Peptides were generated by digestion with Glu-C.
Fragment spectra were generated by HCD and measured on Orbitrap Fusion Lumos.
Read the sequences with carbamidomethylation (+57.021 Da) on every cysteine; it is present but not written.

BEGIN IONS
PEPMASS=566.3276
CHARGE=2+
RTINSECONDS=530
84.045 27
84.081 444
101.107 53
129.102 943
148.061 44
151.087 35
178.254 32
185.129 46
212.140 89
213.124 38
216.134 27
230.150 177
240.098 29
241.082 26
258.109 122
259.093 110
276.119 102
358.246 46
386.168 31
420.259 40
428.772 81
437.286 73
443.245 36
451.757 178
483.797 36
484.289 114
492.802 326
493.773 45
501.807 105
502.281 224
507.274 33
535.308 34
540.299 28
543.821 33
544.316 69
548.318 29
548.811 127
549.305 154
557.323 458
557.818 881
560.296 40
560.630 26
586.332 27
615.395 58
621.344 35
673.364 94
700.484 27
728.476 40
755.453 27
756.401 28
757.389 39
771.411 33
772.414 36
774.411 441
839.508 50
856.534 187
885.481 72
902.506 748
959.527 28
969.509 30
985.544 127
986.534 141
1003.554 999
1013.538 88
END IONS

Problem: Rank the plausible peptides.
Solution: KTKTRLQQE (confident)

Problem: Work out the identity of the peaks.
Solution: 148.061 y1; 276.119 y2; 673.364 y5; 774.411 y6; 902.506 y7; 451.757 y7(2+); 1003.554 y8; 502.281 y8(2+); 230.150 b2; 358.246 b3; 615.395 b5; 728.476 b6; 856.534 b7; 428.772 b7(2+); 492.802 b8(2+); 258.109 y2-H2O; 259.093 y2-NH3; 386.168 y3-H2O; 756.401 y6-H2O; 757.389 y6-NH3; 885.481 y7-NH3; 443.245 y7-NH3(2+); 985.544 y8-H2O; 986.534 y8-NH3; 493.773 y8-NH3(2+); 212.140 b2-H2O; 213.124 b2-NH3; 839.508 b7-NH3; 420.259 b7-NH3(2+); 483.797 b8-H2O(2+); 484.289 b8-NH3(2+); 101.107 a1; 700.484 a6; 557.323 prec-H2O(2+); 557.818 prec-NH3(2+); 84.045 immonium E-H2O; 84.081 immonium K-NH3

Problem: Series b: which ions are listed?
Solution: b2, b3, b5, b6, b7 and b8.

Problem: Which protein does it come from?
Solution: Myosin-9 (MYH9, P35579), residues 1413 to 1421.